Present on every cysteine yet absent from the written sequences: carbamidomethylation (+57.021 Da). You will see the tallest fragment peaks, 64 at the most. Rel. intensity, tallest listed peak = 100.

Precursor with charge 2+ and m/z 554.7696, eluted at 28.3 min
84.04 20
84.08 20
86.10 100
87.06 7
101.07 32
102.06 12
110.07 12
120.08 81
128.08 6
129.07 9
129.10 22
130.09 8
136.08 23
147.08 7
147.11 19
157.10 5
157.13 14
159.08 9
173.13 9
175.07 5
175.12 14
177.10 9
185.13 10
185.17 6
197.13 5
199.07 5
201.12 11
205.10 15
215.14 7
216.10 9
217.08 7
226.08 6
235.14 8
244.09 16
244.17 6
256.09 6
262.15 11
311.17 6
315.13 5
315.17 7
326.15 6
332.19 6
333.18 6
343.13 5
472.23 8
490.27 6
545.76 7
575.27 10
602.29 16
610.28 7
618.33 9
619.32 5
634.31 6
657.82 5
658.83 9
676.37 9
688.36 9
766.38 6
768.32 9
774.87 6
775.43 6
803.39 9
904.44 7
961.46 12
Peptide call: FGTDLNQGEK, 99%
Chemical formula: C47H73N13O18; Calculated monoisotopic mass: 1107.5197 Da; Precursor mass error: +4.5 ppm; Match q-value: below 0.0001; From protein: Striatin-4 (Strn4, P58404); Residues whose order the peaks leave open: N6-Q7, G8-E9
Peaks accounted for: 147.11 = y1+ | 333.18 = y3+ | 575.27 = y5+ | 688.36 = y6+ | 803.39 = y7+ | 904.44 = y8+ | 961.46 = y9+ | 205.10 = b2+ | 129.10 = y1-H2O+ | 130.09 = y1-NH3+ | 315.17 = y3-H2O+ | 472.23 = y9-H2O++ | 177.10 = a2+ | 545.76 = prec-H2O++ | 315.13 = int QGE | 84.04 = immonium E-H2O | 84.08 = immonium K-NH3 | 86.10 = immonium L/I | 87.06 = immonium N | 101.07 = immonium Q | 102.06 = immonium E | 120.08 = immonium F

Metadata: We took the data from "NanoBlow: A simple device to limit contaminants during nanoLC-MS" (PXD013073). The sample was taken from Mus musculus. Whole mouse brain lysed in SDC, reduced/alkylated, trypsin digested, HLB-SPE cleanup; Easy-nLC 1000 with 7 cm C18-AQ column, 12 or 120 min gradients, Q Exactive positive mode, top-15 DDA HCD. Conditions of this sample: material: brain tryptic digest; dose: 100 ng peptide injected. Enzyme: trypsin. The peptide ions were fragmented by HCD; the mass spectrometer was Q Exactive.